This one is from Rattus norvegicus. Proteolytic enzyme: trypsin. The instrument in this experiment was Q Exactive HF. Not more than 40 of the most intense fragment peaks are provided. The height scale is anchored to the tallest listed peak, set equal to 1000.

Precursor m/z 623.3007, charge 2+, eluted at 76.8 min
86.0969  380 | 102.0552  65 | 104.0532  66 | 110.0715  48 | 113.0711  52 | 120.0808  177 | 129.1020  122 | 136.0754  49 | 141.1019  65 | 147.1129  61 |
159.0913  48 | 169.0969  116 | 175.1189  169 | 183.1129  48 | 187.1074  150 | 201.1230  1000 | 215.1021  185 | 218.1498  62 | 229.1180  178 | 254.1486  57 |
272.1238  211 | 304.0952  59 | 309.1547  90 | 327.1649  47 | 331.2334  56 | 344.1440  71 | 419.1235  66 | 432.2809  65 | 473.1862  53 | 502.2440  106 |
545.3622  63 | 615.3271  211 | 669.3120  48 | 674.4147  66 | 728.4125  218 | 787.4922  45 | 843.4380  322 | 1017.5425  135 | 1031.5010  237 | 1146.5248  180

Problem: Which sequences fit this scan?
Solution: VDGMDILC[Nethylmaleimide]VR - almost certain, 99%

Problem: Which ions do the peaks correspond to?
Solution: y1 at 175.1189, y3 at 502.2440, y4 at 615.3271, y5 at 728.4125, y6 at 843.4380, y8 at 1031.5010, y9 at 1146.5248, b2 at 215.1021, b3 at 272.1238, a2 at 187.1074, internal-DGM at 304.0952, internal-DGMD at 419.1235, imm(L/I) at 86.0969, imm(M) at 104.0532
Probably mixed in: DIDDLELTLAK [z=2] - y1 at 147.1129, y2 at 218.1498, b2 at 229.1180, y3 at 331.2334, b3 at 344.1440, y4 at 432.2809, y5 at 545.3622, y7 at 787.4922, y9 at 1017.5425